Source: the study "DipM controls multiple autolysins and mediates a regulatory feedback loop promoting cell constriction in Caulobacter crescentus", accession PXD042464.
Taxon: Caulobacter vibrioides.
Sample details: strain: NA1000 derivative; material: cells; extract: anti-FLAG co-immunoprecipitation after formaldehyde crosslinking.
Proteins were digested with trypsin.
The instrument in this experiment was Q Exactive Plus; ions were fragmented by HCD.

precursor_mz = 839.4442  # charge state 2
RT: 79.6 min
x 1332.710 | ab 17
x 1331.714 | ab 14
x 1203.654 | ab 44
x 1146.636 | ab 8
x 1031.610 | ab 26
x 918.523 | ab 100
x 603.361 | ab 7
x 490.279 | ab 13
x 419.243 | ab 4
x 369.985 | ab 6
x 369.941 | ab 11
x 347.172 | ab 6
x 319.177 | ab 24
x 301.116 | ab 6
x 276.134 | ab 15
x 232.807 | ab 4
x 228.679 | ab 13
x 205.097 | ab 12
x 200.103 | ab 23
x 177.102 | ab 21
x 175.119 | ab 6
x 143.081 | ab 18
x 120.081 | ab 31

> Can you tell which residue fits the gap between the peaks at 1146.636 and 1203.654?
That is a gap of 57.018, so it matches glycine (G) (residue mass 57.021).

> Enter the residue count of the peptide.
Length: 16 residues.

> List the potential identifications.
AAGFQGDLPAFIAMLR - 99%

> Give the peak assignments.
y1 = 175.119 | y3 = 419.243 | y4 = 490.279 | y5 = 603.361 | y8 = 918.523 | y9 = 1031.610 | y10 = 1146.636 | y11 = 1203.654 | y12 = 1331.714 | b2 = 143.081 | b3 = 200.103 | b4 = 347.172 | a4 = 319.177 | int(GF-CO) = 177.102 | int(GF) = 205.097 | int(FQ) = 276.134 | int(QGD) = 301.116 | immonium F = 120.081 | y12+i = 1332.710